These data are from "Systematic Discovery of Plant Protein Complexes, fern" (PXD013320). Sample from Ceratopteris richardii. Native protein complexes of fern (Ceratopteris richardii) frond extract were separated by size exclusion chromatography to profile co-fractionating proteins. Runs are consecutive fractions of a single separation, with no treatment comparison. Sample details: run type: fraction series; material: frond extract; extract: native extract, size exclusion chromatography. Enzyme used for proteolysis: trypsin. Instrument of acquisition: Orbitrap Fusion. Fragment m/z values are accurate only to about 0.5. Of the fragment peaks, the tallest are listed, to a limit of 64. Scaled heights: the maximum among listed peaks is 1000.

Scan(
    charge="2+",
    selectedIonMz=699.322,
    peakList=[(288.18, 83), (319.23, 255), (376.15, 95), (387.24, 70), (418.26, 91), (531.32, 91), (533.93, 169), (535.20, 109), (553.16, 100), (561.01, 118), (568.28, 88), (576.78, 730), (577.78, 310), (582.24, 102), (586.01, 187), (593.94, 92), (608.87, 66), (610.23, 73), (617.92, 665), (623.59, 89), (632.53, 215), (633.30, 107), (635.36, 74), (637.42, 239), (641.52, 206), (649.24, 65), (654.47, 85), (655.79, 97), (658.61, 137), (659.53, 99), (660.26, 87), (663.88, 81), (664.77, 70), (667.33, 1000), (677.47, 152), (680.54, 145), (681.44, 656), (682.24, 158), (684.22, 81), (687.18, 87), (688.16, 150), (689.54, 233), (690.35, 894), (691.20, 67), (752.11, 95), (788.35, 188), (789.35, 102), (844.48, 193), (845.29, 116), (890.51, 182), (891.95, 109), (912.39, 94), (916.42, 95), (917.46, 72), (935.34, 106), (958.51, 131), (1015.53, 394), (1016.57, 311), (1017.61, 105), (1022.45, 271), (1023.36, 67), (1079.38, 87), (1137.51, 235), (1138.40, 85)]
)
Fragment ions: y(3)+ = 319.23, y(4)+ = 418.26, y(5)+ = 531.32, y(6)+ = 660.26, y(7)+ = 788.35, y(8)+ = 935.34, y(9)+ = 1022.45, y(10)+ = 1137.51, y(11)++ = 617.92, b(3)+ = 376.15, b(5)+ = 610.23, b(9)+ = 1079.38, y(11)-H2O++ = 608.87, a(5)+ = 582.24, prec-H2O++ = 690.35, y(7)+ M+1 = 789.35, y(9)+ M+1 = 1023.36, y(10)+ M+1 = 1138.40
Interpretation: YPDSM(+15.99)QELVGSR - 99%
Modifications: oxidation on M5
Intensity explained: 30%